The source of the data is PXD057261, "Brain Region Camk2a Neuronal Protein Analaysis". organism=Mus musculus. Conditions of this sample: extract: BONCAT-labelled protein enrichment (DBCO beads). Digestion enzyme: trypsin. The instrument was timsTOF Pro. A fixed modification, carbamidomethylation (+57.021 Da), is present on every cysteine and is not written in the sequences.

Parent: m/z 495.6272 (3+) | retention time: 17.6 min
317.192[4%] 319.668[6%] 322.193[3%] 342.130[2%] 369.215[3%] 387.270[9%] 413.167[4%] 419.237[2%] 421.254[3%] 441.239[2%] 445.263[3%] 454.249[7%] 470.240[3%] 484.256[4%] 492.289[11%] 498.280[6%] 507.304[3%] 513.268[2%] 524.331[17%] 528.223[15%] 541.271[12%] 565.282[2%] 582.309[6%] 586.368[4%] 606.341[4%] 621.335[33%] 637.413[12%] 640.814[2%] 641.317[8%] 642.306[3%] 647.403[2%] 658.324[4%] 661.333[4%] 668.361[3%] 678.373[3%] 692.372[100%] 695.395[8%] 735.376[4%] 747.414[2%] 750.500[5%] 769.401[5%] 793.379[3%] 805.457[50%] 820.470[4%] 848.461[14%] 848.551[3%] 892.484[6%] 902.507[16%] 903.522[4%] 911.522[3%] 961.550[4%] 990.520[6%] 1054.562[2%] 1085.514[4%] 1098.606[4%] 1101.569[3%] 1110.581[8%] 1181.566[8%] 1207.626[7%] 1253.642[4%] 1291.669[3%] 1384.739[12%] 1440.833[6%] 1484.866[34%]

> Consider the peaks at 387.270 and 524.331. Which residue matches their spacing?
A residue mass of 137.059, that of histidine (H), matches the observed gap of 137.061.

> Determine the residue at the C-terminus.
Arginine (R)

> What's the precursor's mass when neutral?
Take the m/z, subtract 1.00728, multiply what remains by 3, and you get 1483.860 Da.

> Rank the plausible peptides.
TPDRAPPLLHLVR
Confidence: 99%

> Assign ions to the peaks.
  319.668 b6^2
  387.270 y3
  470.240 b4
  507.304 y4-17
  524.331 y4
  541.271 b5
  586.368 y10^2
  606.341 b11^2
  637.413 y5
  735.376 b7
  750.500 y6
  820.470 a8
  848.461 b8
  961.550 b9
  1098.606 b10
  1484.866 prec
Likely interfering peptide: SPIAEAVFR [z=2] - b4 369.215, y3 421.254, y4 492.289, y5 621.335, b7 668.361, y6 692.372, y7 805.457, y8 902.507